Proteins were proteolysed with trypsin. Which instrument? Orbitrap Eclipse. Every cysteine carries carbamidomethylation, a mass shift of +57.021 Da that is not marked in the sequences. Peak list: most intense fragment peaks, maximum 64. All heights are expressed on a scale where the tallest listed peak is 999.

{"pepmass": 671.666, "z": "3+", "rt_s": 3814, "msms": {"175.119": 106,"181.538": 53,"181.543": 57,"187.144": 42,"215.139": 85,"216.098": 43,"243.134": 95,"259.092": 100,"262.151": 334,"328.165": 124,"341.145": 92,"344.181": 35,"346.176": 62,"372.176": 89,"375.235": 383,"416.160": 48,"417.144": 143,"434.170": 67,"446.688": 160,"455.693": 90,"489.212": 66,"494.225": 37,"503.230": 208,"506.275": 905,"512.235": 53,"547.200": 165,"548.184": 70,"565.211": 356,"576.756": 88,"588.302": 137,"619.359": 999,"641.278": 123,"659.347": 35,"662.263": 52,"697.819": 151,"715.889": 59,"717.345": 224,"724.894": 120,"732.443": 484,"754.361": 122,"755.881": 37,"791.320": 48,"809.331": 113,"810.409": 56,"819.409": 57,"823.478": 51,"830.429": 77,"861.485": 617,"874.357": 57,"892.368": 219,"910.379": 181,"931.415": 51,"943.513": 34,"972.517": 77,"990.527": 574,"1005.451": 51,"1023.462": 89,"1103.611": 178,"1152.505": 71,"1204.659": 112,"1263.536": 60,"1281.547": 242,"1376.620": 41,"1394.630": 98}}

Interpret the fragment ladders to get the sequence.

Neutral precursor mass: 2011.976 Da, from m/z 671.666 at charge 3+.

y-ion ladder, read starting at the C-terminus, from H2O plus a proton (19.018):
y1 175.119: +156.101 = R
y2 262.151: +87.032 = S
y3 375.235: +113.084 = L/I
y4 506.275: +131.040 = M
y5 619.359: +113.084 = L/I
y6 732.443: +113.084 = L/I
y7 861.485: +129.042 = E
y8 990.527: +129.042 = E
y9 1103.611: +113.084 = L/I
y10 1204.659: +101.048 = T
Step from the final y ion to the whole peptide (MH+): 808.32 = a gap, not read here

The b-ion series, read from the N-terminus, with a start of 1.007 (one proton):
b2 216.098: +215.091 = a mass that would fit N + T, or Q + S
b4 434.170: +218.072 = a mass that would fit A + M(+15.99), or M + S
b5 565.211: +131.041 = M
b6 662.263: +97.052 = P
b7 809.331: +147.068 = F
b8 910.379: +101.048 = T
b9 1023.462: +113.083 = L/I
b10 1152.505: +129.043 = E
b11 1281.547: +129.042 = E
b12 1394.630: +113.083 = L/I

Sequence with mass gaps: [215.091 Da][218.072 Da]MPFTLEELLMLSR. L stands for leucine or isoleucine, which have the same mass.

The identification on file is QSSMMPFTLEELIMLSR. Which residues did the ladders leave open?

The gap of 215.091 is QS, calculated 215.091.
The gap of 218.072 is SM, calculated 218.073.
Whole peptide: calculated 2011.978 Da, measured 2011.976.

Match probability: 0.99
Ions assigned: {"y1": 175.119, "y2": 262.151, "y3": 375.235, "y4": 506.275, "y5": 619.359, "y6": 732.443, "y7": 861.485, "y8": 990.527, "y9": 1103.611, "y10": 1204.659, "y12^2": 724.894, "b2": 216.098, "b4": 434.170, "b5": 565.211, "b6": 662.263, "b7": 809.331, "b8": 910.379, "b9": 1023.462, "b10": 1152.505, "b11": 1281.547, "b12": 1394.630, "y8-H2O": 972.517, "y12-H2O^2": 715.889, "b4-H2O": 416.160, "b4-NH3": 417.144, "b5-H2O": 547.200, "b5-NH3": 548.184, "b7-H2O": 791.320, "b8-H2O": 892.368, "b9-H2O": 1005.451, "b11-H2O": 1263.536, "b12-H2O": 1376.620, "internal-TL-CO": 187.144, "internal-TL": 215.139, "internal-LE": 243.134, "internal-EE": 259.092, "internal-PFT-H2O": 328.165, "internal-TLE": 344.181, "internal-PFT": 346.176, "internal-LEE": 372.176, "internal-PFTLE": 588.302, "internal-PFTLEE": 717.345}